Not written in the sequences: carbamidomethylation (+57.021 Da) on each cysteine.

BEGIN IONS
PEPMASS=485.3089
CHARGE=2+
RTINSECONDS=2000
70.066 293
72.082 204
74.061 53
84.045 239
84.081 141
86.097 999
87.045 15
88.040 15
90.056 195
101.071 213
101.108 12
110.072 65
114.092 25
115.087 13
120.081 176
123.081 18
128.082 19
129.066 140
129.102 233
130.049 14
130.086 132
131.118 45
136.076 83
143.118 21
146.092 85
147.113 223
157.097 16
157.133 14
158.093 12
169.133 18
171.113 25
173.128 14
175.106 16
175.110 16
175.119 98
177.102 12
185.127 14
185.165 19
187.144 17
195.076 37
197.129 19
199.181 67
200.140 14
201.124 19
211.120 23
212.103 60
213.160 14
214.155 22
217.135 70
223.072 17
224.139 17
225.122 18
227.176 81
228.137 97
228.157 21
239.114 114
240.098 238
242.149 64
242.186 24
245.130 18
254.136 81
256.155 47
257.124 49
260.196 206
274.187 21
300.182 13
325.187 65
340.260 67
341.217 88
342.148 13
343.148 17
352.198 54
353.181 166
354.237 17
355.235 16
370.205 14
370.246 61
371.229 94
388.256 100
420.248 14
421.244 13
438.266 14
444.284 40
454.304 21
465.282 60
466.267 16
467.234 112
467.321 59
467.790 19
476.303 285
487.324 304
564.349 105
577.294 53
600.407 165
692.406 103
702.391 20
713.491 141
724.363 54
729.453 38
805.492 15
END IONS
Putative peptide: QQLIVQLK - 99%
PTMs: none
Monoisotopic mass: 968.6019 Da
Precursor mass error: +1.4 ppm
Explained intensity: 65%
Bonds covered: 6 of 7
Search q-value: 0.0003
Taxon: Myxococcus xanthus
Fragment ions: 72.082 is V immonium; 84.045 is Q-NH3 immonium; 84.081 is K-NH3 immonium; 86.097 is L/I immonium; 101.071 is a1; 101.108 is K immonium; 129.102 is y1-H2O; 130.086 is y1-NH3; 147.113 is y1; 185.165 is internal-IV-CO; 199.181 is internal-LI-CO; 213.160 is internal-IV; 214.155 is internal-QL-CO; 227.176 is internal-LI; 239.114 is b2-H2O; 240.098 is b2-NH3; 242.149 is internal-QL; 242.186 is y2-H2O; 257.124 is b2; 260.196 is y2; 341.217 is internal-IVQ; 352.198 is b3-H2O; 353.181 is b3-NH3; 355.235 is internal-QLI; 370.205 is b3; 370.246 is y3-H2O; 371.229 is y3-NH3; 388.256 is y3; 454.304 is internal-QLIV; 465.282 is b4-H2O; 466.267 is b4-NH3; 476.303 is precursor-H2O^2; 487.324 is y4; 564.349 is b5-H2O; 600.407 is y5; 692.406 is b6-H2O; 713.491 is y6; 805.492 is b7-H2O

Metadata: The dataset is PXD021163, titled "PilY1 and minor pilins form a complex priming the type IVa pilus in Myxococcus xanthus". Species: Myxococcus xanthus DK 1622. Recorded for this sample: strain: DK1622 derivative. Digestion enzyme: trypsin. Note that the instrument was Q Exactive.